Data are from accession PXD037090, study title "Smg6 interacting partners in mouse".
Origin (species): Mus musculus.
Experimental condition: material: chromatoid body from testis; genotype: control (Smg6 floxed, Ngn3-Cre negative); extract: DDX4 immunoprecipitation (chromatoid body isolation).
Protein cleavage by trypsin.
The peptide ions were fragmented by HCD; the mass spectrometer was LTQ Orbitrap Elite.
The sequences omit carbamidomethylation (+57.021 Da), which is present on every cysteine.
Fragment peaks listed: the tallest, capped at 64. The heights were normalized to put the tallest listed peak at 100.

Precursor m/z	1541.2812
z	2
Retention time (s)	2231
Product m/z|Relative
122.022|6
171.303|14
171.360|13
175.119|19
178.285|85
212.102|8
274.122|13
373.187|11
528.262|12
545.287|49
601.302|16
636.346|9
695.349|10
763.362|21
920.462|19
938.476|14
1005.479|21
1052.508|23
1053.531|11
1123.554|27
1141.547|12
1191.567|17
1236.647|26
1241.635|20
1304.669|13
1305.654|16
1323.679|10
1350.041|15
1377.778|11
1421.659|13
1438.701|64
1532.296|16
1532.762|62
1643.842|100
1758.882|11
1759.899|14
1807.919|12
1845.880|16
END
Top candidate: LCVLDLSHNALSDPEILSVLESMPCLR, 99%
PTMs: only the fixed ones
Elemental formula: C132H221N35O43S3
Monoisotopic mass: 3080.5345 Da
Precursor error: +4.3 ppm
Matched intensity: 73%
Source protein: Dynein axonemal assembly factor 1 (Dnaaf1, Q9D2H9)
Residues whose order the peaks leave open: L1-C2, L4-D5, L6-H8, P14-I16, S18-V19, L20-E21, S22-M23, P24-L26
Ion assignments: y1 at 175.119, y4 at 545.287, y6 at 763.362, y8 at 1005.479, y10 at 1191.567, y11 at 1304.669, y14 at 1643.842, y15 at 1758.882, y16 at 1845.880, b2 at 274.122, b3 at 373.187, b5 at 601.302, b8 at 938.476, b9 at 1052.508, b10 at 1123.554, b11 at 1236.647, b12 at 1323.679, b13 at 1438.701, y4-NH3 at 528.262, b8-H2O at 920.462, b12-H2O at 1305.654, b13-NH3 at 1421.659, b16-H2O at 1759.899, prec-H2O++ at 1532.296, prec-NH3++ at 1532.762